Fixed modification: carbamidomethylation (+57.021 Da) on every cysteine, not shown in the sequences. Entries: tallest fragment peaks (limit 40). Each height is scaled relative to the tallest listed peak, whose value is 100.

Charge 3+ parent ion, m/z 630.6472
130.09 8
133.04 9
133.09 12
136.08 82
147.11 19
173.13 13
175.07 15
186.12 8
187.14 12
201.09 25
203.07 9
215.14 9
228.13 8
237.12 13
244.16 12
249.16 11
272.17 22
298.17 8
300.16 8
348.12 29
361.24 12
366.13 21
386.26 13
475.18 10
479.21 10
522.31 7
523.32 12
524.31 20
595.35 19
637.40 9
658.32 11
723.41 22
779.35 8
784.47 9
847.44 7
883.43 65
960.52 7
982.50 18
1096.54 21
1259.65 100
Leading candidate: DSYITTLNVCQAYTLK
Confidence: 99%
PTMs: only the fixed ones; Matched intensity: 57%; Observed mass: 1888.920 Da; Order taken from the database: D1-S2, T5-L7, T14-L15
Ion assignments: y1-NH3 = 130.09, imm C(cam) = 133.04, imm Y = 136.08, y1 = 147.11, a2 = 175.07, internal IT-CO = 187.14, b2 = 203.07, internal IT = 215.14, internal LN = 228.13, y5(2+) = 298.17, b3-H2O = 348.12, y3 = 361.24, b3 = 366.13, b4 = 479.21, y4 = 524.31, y5 = 595.35, y6 = 723.41, y7 = 883.43, y8 = 982.50, y9 = 1096.54

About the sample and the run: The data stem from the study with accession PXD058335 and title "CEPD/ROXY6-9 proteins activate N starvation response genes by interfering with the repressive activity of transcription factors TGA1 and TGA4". The sample material stems from Arabidopsis thaliana. Sample conditions: strain: Col-0; material: root; treatment: biotin 150 µM, 1 h; extract: streptavidin pull-down of biotinylated proteins. Proteins were subjected to digestion with trypsin. Spectrometer: Q Exactive HF. Multiply charged fragments may be listed at their singly charged m/z, since the data were charge-deconvoluted.